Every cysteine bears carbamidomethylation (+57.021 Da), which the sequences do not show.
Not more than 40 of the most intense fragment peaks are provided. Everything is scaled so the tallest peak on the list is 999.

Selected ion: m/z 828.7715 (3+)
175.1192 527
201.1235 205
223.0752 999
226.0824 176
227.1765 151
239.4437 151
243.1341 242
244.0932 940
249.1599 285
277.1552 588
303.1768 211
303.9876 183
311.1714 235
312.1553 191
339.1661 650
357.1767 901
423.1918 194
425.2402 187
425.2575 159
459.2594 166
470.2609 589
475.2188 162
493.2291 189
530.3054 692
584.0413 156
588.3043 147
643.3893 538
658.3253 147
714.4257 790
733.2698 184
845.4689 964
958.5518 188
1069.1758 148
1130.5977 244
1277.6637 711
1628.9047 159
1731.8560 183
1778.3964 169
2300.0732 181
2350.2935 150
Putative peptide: ENLIIEGPGNGIFGDLMAINIQR (prob. 0.99)
Chemical formula: C109H178N30O34S
Theoretical neutral mass: 2483.2842 Da
Precursor error: +3.4 ppm
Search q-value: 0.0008
Stretches of unproven order: E1-N2, I5-I12, G14-D15, N20-I21
Ions assigned: 175.12: y1 | 226.08: b2-H2O | 227.18: LI internal | 243.13: IE internal | 244.09: b2 | 303.18: y2 | 339.17: b3-H2O | 357.18: b3 | 470.26: b4 | 530.31: y4 | 643.39: y5 | 714.43: y6 | 845.47: y7 | 958.55: y8 | 1130.60: y10 | 1277.66: y11

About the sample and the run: Proteolysis: trypsin. Note that the instrument was Q Exactive.